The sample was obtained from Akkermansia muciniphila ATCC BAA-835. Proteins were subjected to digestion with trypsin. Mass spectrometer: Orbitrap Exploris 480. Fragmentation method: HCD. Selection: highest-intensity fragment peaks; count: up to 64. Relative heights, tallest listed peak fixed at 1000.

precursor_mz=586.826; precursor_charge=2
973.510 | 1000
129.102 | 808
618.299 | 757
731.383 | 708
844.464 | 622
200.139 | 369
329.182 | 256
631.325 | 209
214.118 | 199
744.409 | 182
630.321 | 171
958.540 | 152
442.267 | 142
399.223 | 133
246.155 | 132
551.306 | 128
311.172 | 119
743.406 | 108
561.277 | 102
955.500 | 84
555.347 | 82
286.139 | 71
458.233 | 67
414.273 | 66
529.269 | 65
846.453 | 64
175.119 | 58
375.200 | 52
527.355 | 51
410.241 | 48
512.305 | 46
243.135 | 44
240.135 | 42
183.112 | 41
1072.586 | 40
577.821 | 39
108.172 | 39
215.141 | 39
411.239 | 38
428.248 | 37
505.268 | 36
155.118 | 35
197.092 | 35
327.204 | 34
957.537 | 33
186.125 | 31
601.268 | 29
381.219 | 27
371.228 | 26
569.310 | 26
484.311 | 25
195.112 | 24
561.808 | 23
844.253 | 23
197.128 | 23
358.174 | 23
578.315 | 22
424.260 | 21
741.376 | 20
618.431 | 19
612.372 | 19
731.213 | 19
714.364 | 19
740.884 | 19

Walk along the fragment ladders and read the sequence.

Charge 2+ and m/z 586.826 put the neutral mass of the precursor at 1171.637 Da.

y ions, from the C-terminus, starting at water plus a proton (19.018):
y1 175.119: +156.101 = R
y2 246.155: +71.036 = A
y3 375.200: +129.045 = E
y4 561.277: +186.077 = W
y5 618.299: +57.022 = G
y6 731.383: +113.084 = L/I
y7 844.464: +113.081 = L/I
y8 973.510: +129.046 = E
Subtracting the last y ion from MH+: 199.13 = tentatively A + K, order unknown

From a start of one proton (1.007), the b ions read from the N-terminal end:
b2 200.139: +199.132 = tentatively A + K, order unknown
b3 329.182: +129.043 = E
b4 442.267: +113.085 = L/I
b5 555.347: +113.080 = L/I
b6 612.372: +57.025 = G

The steps fix (199.132 Da)ELLGWEAR, where a mass stands for residues that they leave open. Mass does not tell L from I, so L stands for either.

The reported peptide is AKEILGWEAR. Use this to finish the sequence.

AK weighs 199.132, for the gap of 199.132.
The whole peptide comes to 1171.635 Da, against 1171.637 measured.

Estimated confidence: 99%
Explained peaks:
y1 175.119
b2-NH3 183.112
b2 200.139
int EI-CO 215.141
int EI 243.135
y2 246.155
b3-H2O 311.172
b3 329.182
y3-NH3 358.174
int KEI 371.228
y3 375.200
a4 414.273
b4 442.267
int KEIL 484.311
a5 527.355
y9^2+ 551.306
b5 555.347
y4 561.277
parent-H2O^2+ 577.821
parent-NH3^2+ 578.315
y5-NH3 601.268
b6 612.372
y5 618.299
y6 731.383
y7 844.464
y8-H2O 955.500
y8 973.510
Probably co-isolated: VNLTITAGPER (2+, m/z 585.83): b2 214.118, b3 327.204, b4 428.248, y4 458.233, y5 529.269, y6 630.321, y7 743.406, y9 957.537